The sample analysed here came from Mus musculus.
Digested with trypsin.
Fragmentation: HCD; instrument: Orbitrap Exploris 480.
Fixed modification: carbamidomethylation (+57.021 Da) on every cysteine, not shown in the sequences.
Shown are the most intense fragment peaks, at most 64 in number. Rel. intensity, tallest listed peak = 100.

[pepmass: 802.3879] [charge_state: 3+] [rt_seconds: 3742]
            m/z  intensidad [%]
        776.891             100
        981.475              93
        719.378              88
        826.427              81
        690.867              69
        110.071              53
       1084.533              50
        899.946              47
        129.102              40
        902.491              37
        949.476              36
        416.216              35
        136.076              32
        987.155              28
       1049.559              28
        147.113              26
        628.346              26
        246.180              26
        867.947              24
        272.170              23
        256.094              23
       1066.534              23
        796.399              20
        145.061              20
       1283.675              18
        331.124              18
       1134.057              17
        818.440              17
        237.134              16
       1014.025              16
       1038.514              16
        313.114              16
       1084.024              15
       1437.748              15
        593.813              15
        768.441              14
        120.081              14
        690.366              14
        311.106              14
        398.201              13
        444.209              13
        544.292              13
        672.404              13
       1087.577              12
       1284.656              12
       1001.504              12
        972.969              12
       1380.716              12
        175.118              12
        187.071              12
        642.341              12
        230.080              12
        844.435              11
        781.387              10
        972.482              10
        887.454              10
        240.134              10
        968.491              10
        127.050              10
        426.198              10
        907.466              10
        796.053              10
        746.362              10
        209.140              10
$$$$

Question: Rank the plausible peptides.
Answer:
  GSEGLYM(ox)VN(deam)GPPHFTESTVLPR, probability 0.99

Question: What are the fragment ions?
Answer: 776.891: y14^2+; 981.475: y17^2+; 719.378: y13^2+; 826.427: y15^2+; 690.867: y12^2+; 110.071: H immonium; 899.946: y16^2+; 902.491: y8; 949.476: y17-CH4SO^2+; 416.216: a5; 136.076: Y immonium; 1049.559: y9; 867.947: y16-CH4SO^2+; 272.170: y2; 256.094: b3-H2O; 1066.534: y19^2+; 145.061: b2; 1283.675: y11; 331.124: b4; 313.114: b4-H2O; 1437.748: y13; 593.813: y10^2+; 120.081: F immonium; 311.106: YM(ox) internal; 444.209: b5; 672.404: y6; 972.969: y17-NH3^2+; 1380.716: y12; 175.118: y1; 187.071: EG internal; 642.341: y11^2+; 972.482: y17-H2O^2+; 127.050: b2-H2O; 426.198: b5-H2O

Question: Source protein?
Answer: Eukaryotic translation initiation factor 2A (Eif2a, Q8BJW6), residues 12 to 33.

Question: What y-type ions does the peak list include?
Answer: y1, y2, y6, y8, y9, y10, y11, y12, y13, y14, y15, y16, y17 and y19.